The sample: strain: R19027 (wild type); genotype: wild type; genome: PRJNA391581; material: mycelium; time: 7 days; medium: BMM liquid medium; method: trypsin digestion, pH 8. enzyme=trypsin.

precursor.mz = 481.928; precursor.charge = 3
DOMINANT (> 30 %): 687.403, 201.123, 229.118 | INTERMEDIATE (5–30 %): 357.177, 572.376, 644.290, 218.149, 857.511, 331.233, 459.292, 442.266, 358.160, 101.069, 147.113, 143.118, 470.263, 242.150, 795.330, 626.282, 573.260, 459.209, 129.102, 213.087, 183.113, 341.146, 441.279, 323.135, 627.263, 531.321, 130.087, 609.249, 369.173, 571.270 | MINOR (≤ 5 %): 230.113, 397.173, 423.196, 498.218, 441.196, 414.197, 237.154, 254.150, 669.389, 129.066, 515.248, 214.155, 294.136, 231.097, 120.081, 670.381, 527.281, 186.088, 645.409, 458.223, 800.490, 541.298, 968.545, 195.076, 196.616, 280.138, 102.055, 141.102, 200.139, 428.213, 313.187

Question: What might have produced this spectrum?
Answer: DLETQGIDLQIAK (99%)

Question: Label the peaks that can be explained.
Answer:
147.113  y1
218.149  y2
331.233  y3
459.292  y4
572.376  y5
687.403  y6
800.490  y7
857.511  y8
229.118  b2
358.160  b3
459.209  b4
644.290  b6
129.102  y1-H2O
130.087  y1-NH3
200.139  y2-H2O
441.279  y4-H2O
442.266  y4-NH3
669.389  y6-H2O
670.381  y6-NH3
968.545  y9-NH3
441.196  b4-H2O
626.282  b6-H2O
627.263  b6-NH3
201.123  a2
186.088  int QG
213.087  int ET-H2O
214.155  int LQ-CO
230.113  int TQ
231.097  int ET
242.150  int LQ
313.187  int QIA
357.177  int DLQ
414.197  int QGID
470.263  int IDLQ
102.055  Imm-E

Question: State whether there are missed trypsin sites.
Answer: Zero.

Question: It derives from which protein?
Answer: Uncharacterized protein (SMACR_00711, A0A8S8ZSX0), residues 45 to 57.

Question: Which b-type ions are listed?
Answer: b2, b3, b4 and b6.

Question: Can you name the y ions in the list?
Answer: y1, y2, y3, y4, y5, y6, y7 and y8.